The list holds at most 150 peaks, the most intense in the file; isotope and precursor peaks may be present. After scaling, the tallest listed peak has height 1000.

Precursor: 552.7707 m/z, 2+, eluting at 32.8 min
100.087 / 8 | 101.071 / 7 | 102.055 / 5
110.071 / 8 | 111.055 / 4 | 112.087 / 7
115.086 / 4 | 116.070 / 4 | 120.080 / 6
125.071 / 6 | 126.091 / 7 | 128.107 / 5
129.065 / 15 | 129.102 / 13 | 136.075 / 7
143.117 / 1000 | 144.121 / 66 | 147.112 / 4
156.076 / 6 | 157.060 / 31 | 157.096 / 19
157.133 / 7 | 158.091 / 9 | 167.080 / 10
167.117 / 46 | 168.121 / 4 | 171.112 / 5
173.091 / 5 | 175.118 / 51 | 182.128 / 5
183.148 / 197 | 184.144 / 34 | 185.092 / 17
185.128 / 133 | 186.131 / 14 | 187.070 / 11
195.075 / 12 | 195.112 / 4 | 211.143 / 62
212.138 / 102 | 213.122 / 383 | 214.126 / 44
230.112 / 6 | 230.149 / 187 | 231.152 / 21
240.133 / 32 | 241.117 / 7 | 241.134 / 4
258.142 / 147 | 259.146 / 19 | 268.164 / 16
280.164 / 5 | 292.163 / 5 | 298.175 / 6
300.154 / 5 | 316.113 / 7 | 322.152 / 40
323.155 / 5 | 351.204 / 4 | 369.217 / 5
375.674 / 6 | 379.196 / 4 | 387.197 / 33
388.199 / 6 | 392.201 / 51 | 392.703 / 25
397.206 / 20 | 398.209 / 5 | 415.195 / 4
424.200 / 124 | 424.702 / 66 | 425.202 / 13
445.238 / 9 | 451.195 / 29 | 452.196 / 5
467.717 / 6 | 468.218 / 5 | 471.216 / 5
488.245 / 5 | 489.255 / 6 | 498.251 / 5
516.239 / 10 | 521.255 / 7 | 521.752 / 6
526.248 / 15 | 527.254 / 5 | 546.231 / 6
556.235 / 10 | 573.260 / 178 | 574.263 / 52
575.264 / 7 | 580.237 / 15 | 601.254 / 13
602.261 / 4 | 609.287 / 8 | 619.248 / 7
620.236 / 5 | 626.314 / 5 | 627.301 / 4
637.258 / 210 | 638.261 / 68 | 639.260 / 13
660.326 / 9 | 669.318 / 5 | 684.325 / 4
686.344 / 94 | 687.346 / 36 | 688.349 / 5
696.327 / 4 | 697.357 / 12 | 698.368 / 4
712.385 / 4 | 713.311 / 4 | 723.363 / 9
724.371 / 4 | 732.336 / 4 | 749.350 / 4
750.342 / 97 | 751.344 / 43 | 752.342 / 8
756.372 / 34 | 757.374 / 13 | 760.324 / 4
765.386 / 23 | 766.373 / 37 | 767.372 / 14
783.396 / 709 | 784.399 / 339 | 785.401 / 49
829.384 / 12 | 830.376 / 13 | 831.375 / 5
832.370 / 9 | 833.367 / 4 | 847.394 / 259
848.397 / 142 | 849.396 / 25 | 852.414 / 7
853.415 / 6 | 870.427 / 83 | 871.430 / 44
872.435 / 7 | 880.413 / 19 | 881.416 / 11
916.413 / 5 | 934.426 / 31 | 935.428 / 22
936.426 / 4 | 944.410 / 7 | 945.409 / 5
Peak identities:
mz,ion
102.055,imm E
112.087,imm R-NH3
143.117,a1+
144.121,a1+ isotope
157.096,internal SP-CO
158.091,y1-NH3+
167.080,internal SP-H2O
171.112,b1+
175.118,y1+
183.148,internal PL-CO
185.092,internal SP
187.070,internal GE
211.143,internal PL
230.149,a2+
231.152,a2+ isotope
240.133,b2-H2O+
241.134,b2-H2O+ isotope
258.142,b2+
259.146,b2+ isotope
268.164,internal PLG
280.164,internal SPL-H2O
298.175,internal SPL
300.154,internal LGE
316.113,internal GEE
322.152,y2+
323.155,y2+ isotope
375.674,y6++
387.197,y3-CH4SO+
388.199,y3-CH4SO+ isotope
392.201,y7-CH4SO++
392.703,y7-CH4SO++ isotope
397.206,internal PLGE
398.209,internal PLGE isotope
415.195,y7-H2O++
424.200,y7++
424.702,y7++ isotope
425.202,y7++ 2nd isotope
451.195,y3+
452.196,y3+ isotope
467.717,y8++
468.218,y8++ isotope
516.239,y4-CH4SO+
526.248,internal PLGEE
527.254,internal PLGEE isotope
573.260,y5-CH4SO+
574.263,y5-CH4SO+ isotope
575.264,y5-CH4SO+ 2nd isotope
580.237,y4+
619.248,y5-H2O+
620.236,y5-NH3+
637.258,y5+
638.261,y5+ isotope
639.260,y5+ 2nd isotope
686.344,y6-CH4SO+
687.346,y6-CH4SO+ isotope
688.349,y6-CH4SO+ 2nd isotope
732.336,y6-H2O+
750.342,y6+
751.344,y6+ isotope
752.342,y6+ 2nd isotope
783.396,y7-CH4SO+
784.399,y7-CH4SO+ isotope
785.401,y7-CH4SO+ 2nd isotope
829.384,y7-H2O+
847.394,y7+
848.397,y7+ isotope
849.396,y7+ 2nd isotope
870.427,y8-CH4SO+
871.430,y8-CH4SO+ isotope
872.435,y8-CH4SO+ 2nd isotope
916.413,y8-H2O+
934.426,y8+
935.428,y8+ isotope
936.426,y8+ 2nd isotope
Best match: (cam)-LSPLGEEM(ox)R (prob. 0.85)
Chemical formula: C45H77N13O17S
Explained intensity: 79%
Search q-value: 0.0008
From protein: Apolipoprotein A-I (APOA1, P02647)
Taxon: Homo sapiens
Observed mass: 1103.527 Da

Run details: Origin (species): Homo sapiens. enzyme=trypsin. Mass spectrometer Q Exactive, fragmentation HCD.